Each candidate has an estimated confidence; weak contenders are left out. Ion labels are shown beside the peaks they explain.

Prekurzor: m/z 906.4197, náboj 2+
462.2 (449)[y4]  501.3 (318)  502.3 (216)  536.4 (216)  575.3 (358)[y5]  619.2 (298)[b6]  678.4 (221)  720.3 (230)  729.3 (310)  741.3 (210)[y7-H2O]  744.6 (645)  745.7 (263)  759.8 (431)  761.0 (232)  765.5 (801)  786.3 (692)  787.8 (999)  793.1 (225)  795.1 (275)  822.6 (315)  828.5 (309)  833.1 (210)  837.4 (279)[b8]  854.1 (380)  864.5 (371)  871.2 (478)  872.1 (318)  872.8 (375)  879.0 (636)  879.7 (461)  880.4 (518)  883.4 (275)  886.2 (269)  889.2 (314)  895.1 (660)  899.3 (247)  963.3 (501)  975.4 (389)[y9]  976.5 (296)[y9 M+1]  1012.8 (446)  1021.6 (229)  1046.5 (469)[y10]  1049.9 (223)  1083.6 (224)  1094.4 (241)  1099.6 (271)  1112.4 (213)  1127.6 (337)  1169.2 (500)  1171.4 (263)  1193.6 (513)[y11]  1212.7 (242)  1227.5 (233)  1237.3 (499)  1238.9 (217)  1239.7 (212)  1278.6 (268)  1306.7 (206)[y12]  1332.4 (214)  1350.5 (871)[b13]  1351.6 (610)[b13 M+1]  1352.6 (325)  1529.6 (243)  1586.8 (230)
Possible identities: {"DMMGAIFATDALLGN[+0.9840]DR": "fairly confident"}
Modifications: deamidation on N15 | Molecular formula: C76H122N20O27S2 | Calculated mass: 1810.8230 Da | Intensity explained: 21% | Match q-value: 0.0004 | Protein match: Methylcorrinoid:tetrahydrofolate methyltransferase (mtqA, P0DX08) | Location: 235-251 | Precursor neutral mass: 1810.825 Da

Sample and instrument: The sample is from Eubacterium limosum. Proteins were proteolysed with trypsin. For these measurements the instrument was Orbitrap Fusion. Fragment masses are of low resolution, good to about 0.5 m/z.